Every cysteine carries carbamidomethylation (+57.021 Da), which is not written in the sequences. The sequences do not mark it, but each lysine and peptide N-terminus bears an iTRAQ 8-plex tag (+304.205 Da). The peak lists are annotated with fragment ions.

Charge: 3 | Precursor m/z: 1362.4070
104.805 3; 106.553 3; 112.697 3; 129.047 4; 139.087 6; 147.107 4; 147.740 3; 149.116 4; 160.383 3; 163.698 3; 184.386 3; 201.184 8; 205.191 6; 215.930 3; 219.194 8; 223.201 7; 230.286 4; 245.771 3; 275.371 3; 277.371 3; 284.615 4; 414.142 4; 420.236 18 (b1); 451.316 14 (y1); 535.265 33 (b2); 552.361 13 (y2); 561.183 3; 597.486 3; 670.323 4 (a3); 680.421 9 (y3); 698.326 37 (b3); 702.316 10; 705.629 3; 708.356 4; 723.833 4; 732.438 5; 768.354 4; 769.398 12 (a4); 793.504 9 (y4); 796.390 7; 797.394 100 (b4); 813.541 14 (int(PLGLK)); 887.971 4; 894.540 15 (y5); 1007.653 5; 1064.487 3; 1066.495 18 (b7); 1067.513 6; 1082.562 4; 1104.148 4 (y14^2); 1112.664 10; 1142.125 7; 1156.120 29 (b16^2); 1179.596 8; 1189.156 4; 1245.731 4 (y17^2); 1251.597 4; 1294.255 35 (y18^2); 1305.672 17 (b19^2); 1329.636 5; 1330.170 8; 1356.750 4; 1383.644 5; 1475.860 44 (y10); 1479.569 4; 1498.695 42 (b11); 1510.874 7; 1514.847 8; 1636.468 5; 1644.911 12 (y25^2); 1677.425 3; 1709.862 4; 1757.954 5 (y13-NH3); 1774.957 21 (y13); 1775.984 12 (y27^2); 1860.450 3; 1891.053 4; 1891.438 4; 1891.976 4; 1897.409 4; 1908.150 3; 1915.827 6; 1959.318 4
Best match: DDYVPGDLGFDPLGLKPSDPEELITLQTK - 99%
Mods: only the fixed ones
Elemental formula: C164[13C]21H294N41[15N]3O58
Matched intensity: 66%
Protein: Uncharacterized protein (PTTT1_LOCUS39300, A0A8J9SEX7)
Protein positions: 117-145
Protein's organism: Phaeodactylum tricornutum
Residues the ladder does not order: P5-D7, L8-D11, L13-L15, P17-D19, P20-I24

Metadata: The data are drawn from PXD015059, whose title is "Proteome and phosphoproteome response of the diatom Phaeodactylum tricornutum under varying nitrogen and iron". Source organism: Phaeodactylum tricornutum. Sample details: material: cells. The peptides result from digestion with trypsin. What were the spectra measured on? LTQ Orbitrap Velos.